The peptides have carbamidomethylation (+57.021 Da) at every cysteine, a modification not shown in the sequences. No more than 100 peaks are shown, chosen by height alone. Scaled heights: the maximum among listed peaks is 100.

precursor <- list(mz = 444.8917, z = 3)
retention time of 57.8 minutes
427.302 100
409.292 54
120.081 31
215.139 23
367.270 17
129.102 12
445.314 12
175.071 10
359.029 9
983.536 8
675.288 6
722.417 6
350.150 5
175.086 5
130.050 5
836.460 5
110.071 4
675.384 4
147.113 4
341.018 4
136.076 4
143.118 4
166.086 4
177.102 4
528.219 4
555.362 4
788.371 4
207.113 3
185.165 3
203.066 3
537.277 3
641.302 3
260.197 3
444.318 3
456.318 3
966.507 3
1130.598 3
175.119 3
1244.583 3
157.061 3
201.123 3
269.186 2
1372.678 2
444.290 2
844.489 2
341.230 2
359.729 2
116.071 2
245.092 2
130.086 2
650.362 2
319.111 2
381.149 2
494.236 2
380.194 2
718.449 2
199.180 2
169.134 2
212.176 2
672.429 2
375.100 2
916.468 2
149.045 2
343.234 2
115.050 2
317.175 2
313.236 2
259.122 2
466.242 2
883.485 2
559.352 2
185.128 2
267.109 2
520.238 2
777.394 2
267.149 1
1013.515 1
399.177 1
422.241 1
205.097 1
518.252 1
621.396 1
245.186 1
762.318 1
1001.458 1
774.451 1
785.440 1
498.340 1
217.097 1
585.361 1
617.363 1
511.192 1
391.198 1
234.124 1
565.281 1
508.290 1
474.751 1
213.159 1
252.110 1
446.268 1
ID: DSFFNHEIKPV (prob. 98%)
Elemental formula: C62H89N15O18
Monoisotopic mass: 1331.6510 Da
Precursor mass error: +1.7 ppm
Bonds covered: 8 of 10
Neutral mass: 1331.653 Da
Specificity: one end was not made by the enzyme
Residues the ladder does not order: D1-S2, P10-V11
Fragment ions: 120.081 imm F, 215.139 y2, 175.071 a2, 983.536 y8, 722.417 y6, 836.460 y7, 110.071 imm H, 528.219 int FNHE, 203.066 b2, 456.318 y4, 966.507 y8-NH3, 1130.598 y9, 381.149 int NHE, 494.236 int NHEI, 380.194 int HEI, 343.234 y3, 399.177 int FNH, 585.361 y5, 508.290 int HEIK

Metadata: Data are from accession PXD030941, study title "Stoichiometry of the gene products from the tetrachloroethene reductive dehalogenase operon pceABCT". Digestion enzyme: trypsin. Instrument for these spectra: Orbitrap Exploris 480.